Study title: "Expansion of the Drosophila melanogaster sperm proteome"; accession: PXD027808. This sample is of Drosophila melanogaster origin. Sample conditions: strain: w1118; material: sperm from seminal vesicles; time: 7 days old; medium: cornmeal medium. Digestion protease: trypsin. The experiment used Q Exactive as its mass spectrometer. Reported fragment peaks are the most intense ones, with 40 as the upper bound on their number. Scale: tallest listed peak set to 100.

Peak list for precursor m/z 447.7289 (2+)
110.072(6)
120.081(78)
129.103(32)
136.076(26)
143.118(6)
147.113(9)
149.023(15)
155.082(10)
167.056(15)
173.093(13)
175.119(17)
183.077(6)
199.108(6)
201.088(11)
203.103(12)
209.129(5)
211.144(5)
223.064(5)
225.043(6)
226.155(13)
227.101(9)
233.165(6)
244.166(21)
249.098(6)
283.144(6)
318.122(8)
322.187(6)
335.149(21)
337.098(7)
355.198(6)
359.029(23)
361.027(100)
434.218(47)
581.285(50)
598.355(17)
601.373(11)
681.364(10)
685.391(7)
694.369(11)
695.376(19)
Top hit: EALFVC[+57.0215]R (confidence 99%)
Chemical formula: C39H63N11O11S
Theoretical neutral mass: 893.4429 Da
Error: +0.4 ppm
Share of listed intensity explained: 38%
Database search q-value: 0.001
Peak identities: {"Imm-F": 120.08, "a(2)+": 173.09, "y(1)+": 175.12, "b(2)-H2O+": 183.08, "b(2)+": 201.09, "y(2)-NH3+": 318.12, "y(2)+": 335.15, "y(3)+": 434.22, "y(4)+": 581.29, "y(5)+": 694.37}